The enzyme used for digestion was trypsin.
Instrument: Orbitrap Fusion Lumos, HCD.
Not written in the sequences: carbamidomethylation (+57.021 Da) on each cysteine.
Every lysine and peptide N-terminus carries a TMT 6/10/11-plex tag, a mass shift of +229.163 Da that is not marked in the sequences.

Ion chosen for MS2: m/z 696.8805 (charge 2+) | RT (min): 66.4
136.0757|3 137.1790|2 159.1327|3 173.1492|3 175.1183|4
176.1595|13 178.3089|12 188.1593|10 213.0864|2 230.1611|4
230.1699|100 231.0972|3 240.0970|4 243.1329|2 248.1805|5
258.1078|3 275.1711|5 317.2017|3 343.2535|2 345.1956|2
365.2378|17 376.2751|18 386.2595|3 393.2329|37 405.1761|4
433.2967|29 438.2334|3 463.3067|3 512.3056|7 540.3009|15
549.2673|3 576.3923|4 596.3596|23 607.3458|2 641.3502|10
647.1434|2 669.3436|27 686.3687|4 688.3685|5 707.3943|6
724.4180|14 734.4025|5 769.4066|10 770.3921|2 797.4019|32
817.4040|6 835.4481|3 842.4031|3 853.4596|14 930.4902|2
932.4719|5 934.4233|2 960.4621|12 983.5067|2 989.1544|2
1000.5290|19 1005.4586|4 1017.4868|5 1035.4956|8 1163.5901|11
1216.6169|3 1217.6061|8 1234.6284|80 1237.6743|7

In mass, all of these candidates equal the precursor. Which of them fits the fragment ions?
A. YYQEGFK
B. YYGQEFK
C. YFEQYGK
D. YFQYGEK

YFEQYGK, candidate C.

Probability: 0.99
Peak labels:
y1 376.2751
y2 433.2967
y3 596.3596
y4 724.4180
y5 853.4596
y6 1000.5290
b1 393.2329
b2 540.3009
b3 669.3436
b4 797.4019
b5 960.4621
b6 1017.4868
y4-NH3 707.3943
y5-H2O 835.4481
y6-NH3 983.5067
a1 365.2378
a2 512.3056
a3 641.3502
a4 769.4066
a5 932.4719
parent-NH3++ 688.3685
int(EQ-H2O) 240.0970
int(EQ) 258.1078
int(FEQ) 405.1761
Imm-Y 136.0757
whole tag 230.1699